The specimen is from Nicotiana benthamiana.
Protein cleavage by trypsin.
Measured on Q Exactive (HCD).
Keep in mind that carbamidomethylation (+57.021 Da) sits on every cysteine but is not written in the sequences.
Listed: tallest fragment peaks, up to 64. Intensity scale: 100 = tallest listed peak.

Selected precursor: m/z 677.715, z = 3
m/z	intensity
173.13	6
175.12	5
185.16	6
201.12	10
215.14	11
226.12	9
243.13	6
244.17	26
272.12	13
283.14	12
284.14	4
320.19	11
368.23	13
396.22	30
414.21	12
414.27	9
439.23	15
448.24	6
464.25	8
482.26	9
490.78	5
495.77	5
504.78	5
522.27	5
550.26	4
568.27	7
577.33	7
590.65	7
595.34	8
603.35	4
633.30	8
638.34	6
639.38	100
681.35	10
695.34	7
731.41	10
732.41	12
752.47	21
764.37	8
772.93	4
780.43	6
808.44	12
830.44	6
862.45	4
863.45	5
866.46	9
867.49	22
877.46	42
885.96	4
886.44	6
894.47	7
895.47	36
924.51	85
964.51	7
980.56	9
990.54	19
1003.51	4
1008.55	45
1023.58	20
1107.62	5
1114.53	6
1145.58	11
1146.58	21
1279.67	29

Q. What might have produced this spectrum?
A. IYHPPSISLVGDIPQGLPK (prob. 99%)

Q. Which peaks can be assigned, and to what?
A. 173.13 int(SI-CO), 201.12 int(SI), 226.12 int(PQ), 244.17 y2, 272.12 int(VGD), 283.14 int(PQG), 320.19 y6^2+, 396.22 int(IPQG), 414.21 b3, 414.27 y4, 439.23 b8-H2O^2+, 448.24 b8^2+, 482.26 int(PPSIS), 495.77 b9-H2O^2+, 504.78 b9^2+, 595.34 int(PPSISL), 603.35 y12-H2O^2+, 639.38 y6, 752.47 y7, 808.44 b7, 867.49 y8, 877.46 b8-H2O, 895.47 b8, 924.51 y9, 980.56 a9, 990.54 b9-H2O, 1008.55 b9, 1023.58 y10, 1107.62 b10, 1279.67 b12

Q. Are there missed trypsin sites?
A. Zero missed sites.